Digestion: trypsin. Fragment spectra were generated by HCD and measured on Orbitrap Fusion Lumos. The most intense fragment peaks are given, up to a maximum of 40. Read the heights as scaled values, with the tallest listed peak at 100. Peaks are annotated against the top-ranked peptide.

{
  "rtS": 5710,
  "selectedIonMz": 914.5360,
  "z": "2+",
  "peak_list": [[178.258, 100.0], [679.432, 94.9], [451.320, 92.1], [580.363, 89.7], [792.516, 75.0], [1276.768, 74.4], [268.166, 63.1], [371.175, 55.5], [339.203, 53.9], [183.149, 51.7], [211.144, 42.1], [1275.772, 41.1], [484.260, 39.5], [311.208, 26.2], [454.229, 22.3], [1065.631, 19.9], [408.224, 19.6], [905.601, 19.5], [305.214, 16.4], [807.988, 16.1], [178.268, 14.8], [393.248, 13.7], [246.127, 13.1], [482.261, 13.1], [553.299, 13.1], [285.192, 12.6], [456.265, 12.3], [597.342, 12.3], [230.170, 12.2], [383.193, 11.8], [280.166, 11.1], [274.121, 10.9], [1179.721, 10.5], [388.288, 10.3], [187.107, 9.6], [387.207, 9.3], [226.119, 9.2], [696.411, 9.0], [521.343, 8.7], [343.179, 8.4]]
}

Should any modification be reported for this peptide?
Yes. Present: carbamidomethylation on C9 and a TMTpro tag on K14.

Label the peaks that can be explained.
y1+ (451.320) | y2+ (580.363) | y3+ (679.432) | y4+ (792.516) | y5+ (905.601) | y6+ (1065.631) | y8+ (1275.772) | b5+ (482.261) | b6+ (553.299) | a2+ (187.107) | internal GAP (226.119) | internal PLG (268.166) | internal PLGA (339.203) | internal PLC[+57.0215] (371.175) | internal LC[+57.0215]I (387.207) | internal PLC[+57.0215]I (484.260) | internal PLC[+57.0215]II (597.342) | internal PLC[+57.0215]IIV (696.411) | whole tag (305.214)

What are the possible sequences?
1. DVPLGAPLC[+57.0215]IIVEK[+304.2071] [99%]